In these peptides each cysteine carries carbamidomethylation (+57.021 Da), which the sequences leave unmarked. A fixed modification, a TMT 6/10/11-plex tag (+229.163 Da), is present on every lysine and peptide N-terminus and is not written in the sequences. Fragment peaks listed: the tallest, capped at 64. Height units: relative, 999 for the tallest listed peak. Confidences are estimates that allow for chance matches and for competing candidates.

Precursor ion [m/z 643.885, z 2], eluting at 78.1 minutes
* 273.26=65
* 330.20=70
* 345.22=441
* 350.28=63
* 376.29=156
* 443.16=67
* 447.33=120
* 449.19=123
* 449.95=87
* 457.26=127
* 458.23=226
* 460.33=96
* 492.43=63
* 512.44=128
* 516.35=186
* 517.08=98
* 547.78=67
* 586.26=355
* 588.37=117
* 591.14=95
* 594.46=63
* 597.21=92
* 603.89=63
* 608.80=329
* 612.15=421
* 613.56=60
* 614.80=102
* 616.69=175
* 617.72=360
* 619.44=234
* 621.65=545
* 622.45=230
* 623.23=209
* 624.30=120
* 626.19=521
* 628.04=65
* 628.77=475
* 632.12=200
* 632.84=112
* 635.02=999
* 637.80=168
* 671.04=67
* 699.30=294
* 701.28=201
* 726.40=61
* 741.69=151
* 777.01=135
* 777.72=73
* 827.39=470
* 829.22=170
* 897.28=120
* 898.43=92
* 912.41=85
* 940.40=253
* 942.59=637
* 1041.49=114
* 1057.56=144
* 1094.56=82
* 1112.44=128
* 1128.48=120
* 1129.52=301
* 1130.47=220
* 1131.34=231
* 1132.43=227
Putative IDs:
1) DLQLQITAR [99%]
PTMs: only the fixed ones; Elemental formula: C53[13C]4H100N15[15N]O17; Bond coverage: 8 of 8; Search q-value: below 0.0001; Protein match: Protocadherin gamma A3 (Pcdhga3, Q91XY5); Location: 524-532; Species: Mus musculus; Measured neutral mass: 1285.755 Da
Peaks accounted for:
- y_4, 460.33
- y_5 +Q, 588.37
- y_6 +L, 701.28
- y_7 +Q, 829.22
- y_8 +L, 942.59
- b_1 +D, 345.22
- b_2 +L, 458.23
- b_3 +Q, 586.26
- b_4 +L, 699.30
- b_5 +Q, 827.39
- b_6 +I, 940.40
- b_7 +T, 1041.49
- b_8 +A, 1112.44
- y_3-17, 330.20
- y_4-17, 443.16
- b_8-18, 1094.56
- precursor-18^2+, 635.02

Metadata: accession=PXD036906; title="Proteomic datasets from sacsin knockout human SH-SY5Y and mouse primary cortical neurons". Species: Mus musculus. Digestion enzyme: trypsin. Acquired with CID fragmentation. Fragment m/z values are accurate only to about 0.5.